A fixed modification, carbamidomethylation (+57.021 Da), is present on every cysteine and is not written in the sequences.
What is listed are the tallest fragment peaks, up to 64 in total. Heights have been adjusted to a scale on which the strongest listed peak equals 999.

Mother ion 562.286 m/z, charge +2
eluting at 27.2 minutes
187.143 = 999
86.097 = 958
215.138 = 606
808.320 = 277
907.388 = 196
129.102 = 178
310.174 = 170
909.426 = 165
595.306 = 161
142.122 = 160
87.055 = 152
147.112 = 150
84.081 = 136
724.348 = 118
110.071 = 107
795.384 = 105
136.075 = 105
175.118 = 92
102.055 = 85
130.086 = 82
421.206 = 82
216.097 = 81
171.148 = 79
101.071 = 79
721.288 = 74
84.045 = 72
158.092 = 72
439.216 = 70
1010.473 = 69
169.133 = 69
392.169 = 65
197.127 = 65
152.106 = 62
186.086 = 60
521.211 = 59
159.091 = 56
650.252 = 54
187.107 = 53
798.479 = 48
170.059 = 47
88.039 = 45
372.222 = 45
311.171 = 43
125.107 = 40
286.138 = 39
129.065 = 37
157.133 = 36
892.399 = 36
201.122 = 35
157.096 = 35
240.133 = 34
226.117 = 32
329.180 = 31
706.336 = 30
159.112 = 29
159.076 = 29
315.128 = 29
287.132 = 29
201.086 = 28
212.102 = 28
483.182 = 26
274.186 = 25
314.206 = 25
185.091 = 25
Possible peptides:
* LTNAEGVEYK 99%
Elemental formula: C49H78N12O18
Monoisotopic mass: 1122.5557 Da
Explained intensity: 71%
Cleavages seen: 8 of 9
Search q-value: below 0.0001
Protein match: Signal recognition particle subunit SRP72 (SRP72, A0A671UWD8)
Protein's organism: Sparus aurata
Measured neutral mass: 1122.557 Da
Peak assignments:
imm. E-H2O: 84.045
imm. K-NH3: 84.081
imm. L/I: 86.097
imm. N: 87.055
imm. E: 102.055
y1-H2O: 129.102
y1-NH3: 130.086
imm. Y: 136.075
y1: 147.112
internal GV: 157.096
internal NA-CO: 158.092
internal NA: 186.086
a2: 187.143
b2-H2O: 197.127
internal AE: 201.086
b2: 215.138
internal TN: 216.097
internal EGV: 286.138
internal TNA: 287.132
y2: 310.174
b3-H2O: 311.171
internal NAE: 315.128
b3: 329.180
y3-H2O: 421.206
y3: 439.216
y5: 595.306
y6-H2O: 706.336
y6: 724.348
y7: 795.384
y8-NH3: 892.399
y8: 909.426
y9: 1010.473
Probable co-eluting peptide: TLVSAEEGCR, charge 2, m/z 561.27; its peaks: y1 175.118, b3 314.206, y3 392.169, y4 521.211, y5 650.252, y6 721.288, y7 808.320, y8 907.388

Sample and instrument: This one is from Sparus aurata. The sample: material: skin mucus; treatment: hypoxia. Digestion: trypsin. The measurements were made on Q Exactive.